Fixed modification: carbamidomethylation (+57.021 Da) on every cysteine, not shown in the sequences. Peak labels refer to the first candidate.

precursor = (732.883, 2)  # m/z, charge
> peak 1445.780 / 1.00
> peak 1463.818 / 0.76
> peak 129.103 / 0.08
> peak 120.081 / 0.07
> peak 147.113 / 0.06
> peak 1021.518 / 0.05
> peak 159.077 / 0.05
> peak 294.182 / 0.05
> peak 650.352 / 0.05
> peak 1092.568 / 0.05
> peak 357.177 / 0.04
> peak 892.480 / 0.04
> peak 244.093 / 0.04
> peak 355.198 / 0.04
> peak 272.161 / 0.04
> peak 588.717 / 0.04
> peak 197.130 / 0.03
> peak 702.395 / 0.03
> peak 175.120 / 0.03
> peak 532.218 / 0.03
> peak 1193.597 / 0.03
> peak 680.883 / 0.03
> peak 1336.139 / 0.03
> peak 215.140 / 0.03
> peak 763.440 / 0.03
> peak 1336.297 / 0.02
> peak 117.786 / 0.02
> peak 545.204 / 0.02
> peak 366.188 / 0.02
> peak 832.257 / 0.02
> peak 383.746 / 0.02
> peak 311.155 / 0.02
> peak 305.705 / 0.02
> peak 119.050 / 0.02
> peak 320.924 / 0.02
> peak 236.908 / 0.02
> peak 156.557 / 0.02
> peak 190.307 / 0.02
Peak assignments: 120.081 = imm(F); 129.103 = y_1-H2O; 147.113 = y_1; 159.077 = b_2; 272.161 = b_3; 294.182 = y_2; 355.198 = b_4-H2O; 650.352 = y_5; 763.440 = y_6; 892.480 = y_7; 1021.518 = y_8; 1092.568 = y_9
Likeliest peptide: TGLTAEEIDQLFK, 0.99
Modifications: none
Molecular formula: C65H105N15O23
Cleavages seen: 9 of 12
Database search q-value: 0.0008
Protein match: EF-hand domain-containing protein (A0A913X2K3)
Residues: 71-83
Residues the ladder does not order: T1-G2, D9-L11

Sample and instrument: Derived from Exaiptasia diaphana. Conditions of this sample: material: whole anemones; extract: TiO2 phosphopeptide enrichment after high pH fractionation. Enzyme used for proteolysis: trypsin. The software merged each recognised isotope cluster into one peak at charge 1.